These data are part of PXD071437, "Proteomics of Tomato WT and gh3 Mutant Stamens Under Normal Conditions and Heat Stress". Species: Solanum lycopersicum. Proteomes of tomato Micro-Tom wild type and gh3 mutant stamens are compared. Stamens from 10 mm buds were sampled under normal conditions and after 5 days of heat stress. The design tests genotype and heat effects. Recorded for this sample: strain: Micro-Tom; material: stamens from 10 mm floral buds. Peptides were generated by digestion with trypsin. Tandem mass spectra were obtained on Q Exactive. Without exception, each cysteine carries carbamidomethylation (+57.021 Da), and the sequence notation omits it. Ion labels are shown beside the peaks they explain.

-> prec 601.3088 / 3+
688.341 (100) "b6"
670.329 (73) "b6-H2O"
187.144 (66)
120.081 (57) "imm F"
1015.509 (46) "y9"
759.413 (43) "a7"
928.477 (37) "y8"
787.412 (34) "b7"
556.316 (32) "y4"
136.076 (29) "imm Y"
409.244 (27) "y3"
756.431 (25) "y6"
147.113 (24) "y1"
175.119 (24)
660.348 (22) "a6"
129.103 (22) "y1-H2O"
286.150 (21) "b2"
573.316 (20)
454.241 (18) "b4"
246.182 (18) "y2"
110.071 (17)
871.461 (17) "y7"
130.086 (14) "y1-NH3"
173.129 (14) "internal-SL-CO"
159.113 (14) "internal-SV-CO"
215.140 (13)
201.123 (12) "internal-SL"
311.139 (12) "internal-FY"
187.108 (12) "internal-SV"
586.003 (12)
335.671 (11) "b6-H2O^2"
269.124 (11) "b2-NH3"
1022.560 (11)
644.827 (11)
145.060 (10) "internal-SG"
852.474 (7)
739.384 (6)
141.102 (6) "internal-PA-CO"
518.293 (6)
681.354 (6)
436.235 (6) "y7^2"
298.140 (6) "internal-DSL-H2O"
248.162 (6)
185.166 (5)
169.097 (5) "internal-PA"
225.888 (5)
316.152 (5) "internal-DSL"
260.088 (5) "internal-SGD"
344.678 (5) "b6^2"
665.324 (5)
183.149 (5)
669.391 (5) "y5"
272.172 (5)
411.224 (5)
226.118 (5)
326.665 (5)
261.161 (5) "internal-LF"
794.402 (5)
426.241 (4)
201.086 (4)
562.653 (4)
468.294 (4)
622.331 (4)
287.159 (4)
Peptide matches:
* ERPAFSVSGDSLFYVK - firm, 99%
Chemical formula: C83H124N20O25
Precursor error: -0.0 ppm
Explained intensity: 75%
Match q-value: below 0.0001
Protein: Coatomer subunit alpha (LOC101251283, K4BVH7)
Position in protein: 321-336
Species: Solanum lycopersicum
Measured neutral mass: 1800.905 Da
Stretches of unproven order: E1-R2, P3-A4, F5-S6